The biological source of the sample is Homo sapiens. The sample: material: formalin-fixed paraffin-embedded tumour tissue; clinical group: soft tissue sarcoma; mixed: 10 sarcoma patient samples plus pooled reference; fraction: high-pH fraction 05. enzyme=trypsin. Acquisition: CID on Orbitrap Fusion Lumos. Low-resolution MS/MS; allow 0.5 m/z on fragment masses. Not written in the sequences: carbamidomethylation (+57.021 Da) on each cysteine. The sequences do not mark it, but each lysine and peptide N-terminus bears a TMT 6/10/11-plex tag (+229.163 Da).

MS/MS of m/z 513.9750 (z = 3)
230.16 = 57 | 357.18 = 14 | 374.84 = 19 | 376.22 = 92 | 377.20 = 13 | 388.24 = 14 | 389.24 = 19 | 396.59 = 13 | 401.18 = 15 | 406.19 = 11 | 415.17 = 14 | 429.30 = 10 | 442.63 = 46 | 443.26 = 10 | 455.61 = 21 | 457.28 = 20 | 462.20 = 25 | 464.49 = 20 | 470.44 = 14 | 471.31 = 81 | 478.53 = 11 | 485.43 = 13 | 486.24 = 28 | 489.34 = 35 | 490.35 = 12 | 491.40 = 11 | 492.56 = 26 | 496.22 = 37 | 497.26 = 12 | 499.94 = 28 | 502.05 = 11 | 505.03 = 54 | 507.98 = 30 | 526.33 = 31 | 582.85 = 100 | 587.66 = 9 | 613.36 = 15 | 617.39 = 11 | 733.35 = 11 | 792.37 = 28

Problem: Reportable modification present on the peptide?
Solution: No, nothing to report.

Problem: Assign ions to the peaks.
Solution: 376.22 y1, 489.34 y2, 617.39 y3, 374.84 y4 2+, 792.37 b5, 396.59 b5 2+, 462.20 b6 2+, 526.33 b7 2+, 471.31 y2-H2O, 507.98 prec-H2O 3+, 490.35 y2 iso1

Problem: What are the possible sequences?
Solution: FSSIQMQLK
Certainty: 98%
Not ruled out: none found

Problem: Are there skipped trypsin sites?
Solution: No site was missed.

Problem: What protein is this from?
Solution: Pre-B-cell leukemia transcription factor 1 (PBX1, P40424), residues 208 to 216; it is shared, with other genes numbering 1.